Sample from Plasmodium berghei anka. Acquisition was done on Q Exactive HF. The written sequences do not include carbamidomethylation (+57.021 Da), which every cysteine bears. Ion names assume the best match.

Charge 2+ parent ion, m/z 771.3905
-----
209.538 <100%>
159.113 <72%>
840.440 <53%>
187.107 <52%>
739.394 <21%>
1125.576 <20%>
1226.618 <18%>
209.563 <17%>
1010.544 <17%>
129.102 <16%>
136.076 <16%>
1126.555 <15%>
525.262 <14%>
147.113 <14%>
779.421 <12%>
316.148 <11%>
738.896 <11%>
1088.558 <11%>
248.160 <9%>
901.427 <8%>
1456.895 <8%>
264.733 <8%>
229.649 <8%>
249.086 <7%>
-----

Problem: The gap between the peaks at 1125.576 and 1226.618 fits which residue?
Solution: The separation is 101.042, consistent with threonine (T) at residue mass 101.048.

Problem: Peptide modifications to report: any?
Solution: Yes. Present: deamidation on N5.

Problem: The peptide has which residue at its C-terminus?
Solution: Lysine, K.

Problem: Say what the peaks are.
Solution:
* 147.113 = y1
* 248.160 = y2
* 525.262 = y4
* 739.394 = y6
* 840.440 = y7
* 1010.544 = y9
* 1125.576 = y10
* 1226.618 = y11
* 187.107 = b2
* 316.148 = b3
* 129.102 = y1-18
* 159.113 = a2
* 136.076 = imm. Y

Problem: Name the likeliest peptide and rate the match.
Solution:
* SVETN[+0.9840]GITTINYTK [firm, 99%]

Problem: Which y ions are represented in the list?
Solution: y1, y2, y4, y6, y7, y9, y10 and y11.